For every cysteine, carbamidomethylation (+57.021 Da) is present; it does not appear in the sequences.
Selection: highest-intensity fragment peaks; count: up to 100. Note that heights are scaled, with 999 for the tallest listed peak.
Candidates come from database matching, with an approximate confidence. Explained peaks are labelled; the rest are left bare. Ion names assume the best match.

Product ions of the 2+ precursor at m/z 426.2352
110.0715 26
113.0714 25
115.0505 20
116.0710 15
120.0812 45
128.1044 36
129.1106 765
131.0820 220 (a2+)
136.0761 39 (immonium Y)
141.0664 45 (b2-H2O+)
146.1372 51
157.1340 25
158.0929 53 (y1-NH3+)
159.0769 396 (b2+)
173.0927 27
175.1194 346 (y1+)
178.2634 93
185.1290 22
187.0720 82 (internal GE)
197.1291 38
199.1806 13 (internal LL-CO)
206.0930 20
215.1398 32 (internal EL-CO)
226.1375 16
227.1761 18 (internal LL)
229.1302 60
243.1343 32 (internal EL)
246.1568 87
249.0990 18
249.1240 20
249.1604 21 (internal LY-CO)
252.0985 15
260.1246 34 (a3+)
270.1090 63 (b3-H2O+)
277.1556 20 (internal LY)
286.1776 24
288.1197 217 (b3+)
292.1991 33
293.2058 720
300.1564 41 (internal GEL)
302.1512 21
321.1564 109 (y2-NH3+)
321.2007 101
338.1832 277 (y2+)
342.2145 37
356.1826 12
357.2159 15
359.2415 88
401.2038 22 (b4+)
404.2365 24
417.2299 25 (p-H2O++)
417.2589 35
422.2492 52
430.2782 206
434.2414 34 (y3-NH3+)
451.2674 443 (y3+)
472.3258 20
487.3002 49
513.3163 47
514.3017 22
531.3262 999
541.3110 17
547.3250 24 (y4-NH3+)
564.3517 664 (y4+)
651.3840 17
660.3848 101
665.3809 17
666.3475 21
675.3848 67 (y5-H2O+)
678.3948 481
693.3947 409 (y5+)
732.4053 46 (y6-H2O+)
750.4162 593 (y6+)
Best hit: TGELLYR, probability 99%
Modifications: none
Precursor mass error: +1.1 ppm
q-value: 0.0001
Source protein: Succinate-semialdehyde dehydrogenase protein (gabDc, Q2K175)
Position in protein: 237-243
Taxon: Rhizobium etli
Stretches of unproven order: none

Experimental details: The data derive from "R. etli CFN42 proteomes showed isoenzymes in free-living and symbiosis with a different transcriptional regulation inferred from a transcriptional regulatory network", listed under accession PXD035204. Sample origin: Rhizobium etli CFN 42. The sample: strain: CFN42; material: free-living cells; setting: free-living culture; time: 6 h growth; medium: minimal medium with ammonium chloride and succinate. The protease here was trypsin. Spectra were recorded on LTQ using HCD fragmentation.